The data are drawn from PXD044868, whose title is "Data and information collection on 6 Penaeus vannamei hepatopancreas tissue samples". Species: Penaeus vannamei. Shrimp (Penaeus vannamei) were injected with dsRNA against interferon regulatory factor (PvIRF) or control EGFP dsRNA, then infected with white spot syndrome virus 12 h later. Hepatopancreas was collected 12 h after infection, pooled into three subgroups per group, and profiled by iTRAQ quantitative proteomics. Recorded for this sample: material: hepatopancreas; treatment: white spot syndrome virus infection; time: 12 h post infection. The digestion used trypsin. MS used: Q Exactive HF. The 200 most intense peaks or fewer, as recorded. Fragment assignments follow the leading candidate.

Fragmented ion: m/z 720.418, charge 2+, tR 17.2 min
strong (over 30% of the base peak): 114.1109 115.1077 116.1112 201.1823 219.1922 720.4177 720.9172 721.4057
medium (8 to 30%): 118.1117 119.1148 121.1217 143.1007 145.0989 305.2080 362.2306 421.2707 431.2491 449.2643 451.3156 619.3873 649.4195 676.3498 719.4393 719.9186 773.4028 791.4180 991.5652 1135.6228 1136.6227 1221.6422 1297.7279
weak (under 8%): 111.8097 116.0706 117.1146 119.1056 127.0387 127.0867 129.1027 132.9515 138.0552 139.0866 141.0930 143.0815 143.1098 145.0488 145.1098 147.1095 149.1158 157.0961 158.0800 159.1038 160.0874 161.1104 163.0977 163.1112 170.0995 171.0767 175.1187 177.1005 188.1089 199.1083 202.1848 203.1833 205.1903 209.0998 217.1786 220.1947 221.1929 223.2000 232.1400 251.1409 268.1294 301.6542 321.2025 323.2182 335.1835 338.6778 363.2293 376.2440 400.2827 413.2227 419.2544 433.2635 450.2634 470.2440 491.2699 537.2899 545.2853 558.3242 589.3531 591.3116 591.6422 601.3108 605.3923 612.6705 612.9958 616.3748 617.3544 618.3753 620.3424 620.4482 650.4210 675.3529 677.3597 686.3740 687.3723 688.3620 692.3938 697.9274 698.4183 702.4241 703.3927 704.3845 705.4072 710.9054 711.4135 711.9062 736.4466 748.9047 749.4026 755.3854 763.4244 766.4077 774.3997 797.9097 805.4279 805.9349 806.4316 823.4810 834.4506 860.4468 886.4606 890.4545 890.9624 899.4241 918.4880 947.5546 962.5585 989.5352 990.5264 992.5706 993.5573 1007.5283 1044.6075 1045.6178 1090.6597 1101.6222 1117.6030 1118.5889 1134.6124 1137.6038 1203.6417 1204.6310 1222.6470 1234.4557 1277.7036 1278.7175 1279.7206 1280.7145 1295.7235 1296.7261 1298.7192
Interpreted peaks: 451.3156 [y1], 649.4195 [y3], 736.4466 [y4], 823.4810 [y5], 991.5652 [y7], 362.2306 [b1], 449.2643 [b2], 617.3544 [b4], 704.3845 [b5], 791.4180 [b6], 431.2491 [b2-H2O], 686.3740 [b5-H2O], 773.4028 [b6-H2O], 421.2707 [a2], 763.4244 [a6], 711.4135 [precursor-H2O++], 711.9062 [precursor-NH3++], 720.4177 [precursor++], 114.1109 [tag reporter], 115.1077 [tag reporter], 116.1112 [tag reporter], 117.1146 [tag reporter], 118.1117 [tag reporter], 119.1056 [tag reporter], 119.1148 [tag reporter], 121.1217 [tag reporter], 450.2634 [b2 iso1], 650.4210 [y3 iso1], 720.9172 [precursor++ iso1], 774.3997 [b6-H2O iso1], 992.5706 [y7 iso1]
Call: (+304.21)-GSPASSPTK(+304.21)
Match confidence: 98%
Elemental formula: C48[13C]14H106N16[15N]2O20
Share of listed intensity explained: 52%
Bond coverage: 6 of 8
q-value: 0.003
Residues whose order the peaks leave open: P3-A4, P7-T8